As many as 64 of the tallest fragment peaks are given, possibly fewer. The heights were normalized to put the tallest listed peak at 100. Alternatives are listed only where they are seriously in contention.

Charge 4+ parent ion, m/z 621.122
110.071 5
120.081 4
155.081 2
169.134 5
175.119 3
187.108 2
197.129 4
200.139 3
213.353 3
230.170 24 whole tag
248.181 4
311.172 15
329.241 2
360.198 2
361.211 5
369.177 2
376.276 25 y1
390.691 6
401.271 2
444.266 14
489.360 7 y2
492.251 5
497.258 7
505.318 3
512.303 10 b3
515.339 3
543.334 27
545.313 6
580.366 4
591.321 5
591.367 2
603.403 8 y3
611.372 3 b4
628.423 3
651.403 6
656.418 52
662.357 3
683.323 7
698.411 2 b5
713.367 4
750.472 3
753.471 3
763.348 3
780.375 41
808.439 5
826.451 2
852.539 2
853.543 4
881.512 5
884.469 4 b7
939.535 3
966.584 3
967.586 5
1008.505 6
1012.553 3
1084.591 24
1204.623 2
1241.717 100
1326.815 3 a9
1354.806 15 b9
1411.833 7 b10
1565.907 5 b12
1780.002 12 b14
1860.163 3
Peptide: [+229.1629]-GPQVSGELK[+229.1629]GPGVDVNLK[+229.1629]
Confidence: 99%
Chemical formula: C102[13C]12H192N25[15N]3O32; Theoretical neutral mass: 2480.4571 Da; Matched intensity: 22%; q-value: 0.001; Taxon: Homo sapiens; Order not shown by the fragments: G1-Q3, G6-E7, L8-K9, P11-G12, V13-D14

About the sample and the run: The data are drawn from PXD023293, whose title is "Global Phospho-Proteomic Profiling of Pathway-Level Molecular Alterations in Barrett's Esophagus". Sampled organism(s): Homo sapiens. Recorded for this sample: material: esophageal biopsy; multiplexed: Barrett's esophagus, paired adjacent normal and non-Barrett's control biopsies. Peptides were generated by digestion with trypsin. For these measurements the instrument was Q Exactive HF-X. The software merged each recognised isotope cluster into one peak at charge 1.